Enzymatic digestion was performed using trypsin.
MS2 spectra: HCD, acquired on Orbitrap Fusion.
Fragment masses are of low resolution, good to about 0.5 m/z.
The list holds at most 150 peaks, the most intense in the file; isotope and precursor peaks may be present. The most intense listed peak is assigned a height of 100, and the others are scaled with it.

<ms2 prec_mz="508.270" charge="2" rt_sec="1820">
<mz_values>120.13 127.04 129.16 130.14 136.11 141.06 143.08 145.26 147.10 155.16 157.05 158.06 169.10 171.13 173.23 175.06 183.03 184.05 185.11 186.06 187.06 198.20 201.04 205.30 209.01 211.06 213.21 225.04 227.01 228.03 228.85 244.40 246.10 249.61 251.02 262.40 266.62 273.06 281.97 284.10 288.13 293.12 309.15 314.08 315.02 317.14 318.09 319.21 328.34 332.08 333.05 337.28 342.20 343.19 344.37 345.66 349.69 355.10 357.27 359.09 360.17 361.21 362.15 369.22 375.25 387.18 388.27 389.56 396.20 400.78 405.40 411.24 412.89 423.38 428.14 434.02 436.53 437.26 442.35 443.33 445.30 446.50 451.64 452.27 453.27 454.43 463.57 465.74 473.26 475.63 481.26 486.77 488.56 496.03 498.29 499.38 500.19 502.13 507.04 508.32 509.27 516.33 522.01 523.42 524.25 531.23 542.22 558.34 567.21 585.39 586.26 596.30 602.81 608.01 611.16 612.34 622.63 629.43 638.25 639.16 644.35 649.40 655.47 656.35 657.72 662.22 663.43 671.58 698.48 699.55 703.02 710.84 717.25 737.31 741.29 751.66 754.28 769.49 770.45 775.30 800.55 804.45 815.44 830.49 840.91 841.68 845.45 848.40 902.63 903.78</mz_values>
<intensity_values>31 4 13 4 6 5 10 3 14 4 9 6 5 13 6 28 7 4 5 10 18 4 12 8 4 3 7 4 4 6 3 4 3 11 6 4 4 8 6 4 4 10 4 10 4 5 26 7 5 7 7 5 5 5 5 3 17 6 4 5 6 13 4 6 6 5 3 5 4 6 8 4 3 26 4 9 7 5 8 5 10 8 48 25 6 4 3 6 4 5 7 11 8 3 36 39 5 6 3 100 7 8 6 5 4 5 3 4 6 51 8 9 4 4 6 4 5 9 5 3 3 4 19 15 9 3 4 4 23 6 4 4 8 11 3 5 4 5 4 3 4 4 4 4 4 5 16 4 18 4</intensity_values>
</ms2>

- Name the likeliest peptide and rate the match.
  IGFLSHADR
Reliability: 0.99

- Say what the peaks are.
  120.13 (Imm-F), 143.08 (a2), 171.13 (b2), 175.06 (y1), 318.09 (b3), 349.69 (y6^2), 361.21 (y3), 362.15 (y3 iso1), 423.38 (y7^2), 451.64 (y8^2), 498.29 (y4), 499.38 (parent-18^2), 585.39 (y5), 586.26 (y5 iso1), 655.47 (b6), 698.48 (y6), 699.55 (y6 iso1), 845.45 (y7), 902.63 (y8), 903.78 (y8 iso1)

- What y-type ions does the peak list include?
  y1, y3, y4, y5, y6, y7 and y8.

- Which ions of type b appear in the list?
  b2, b3 and b6.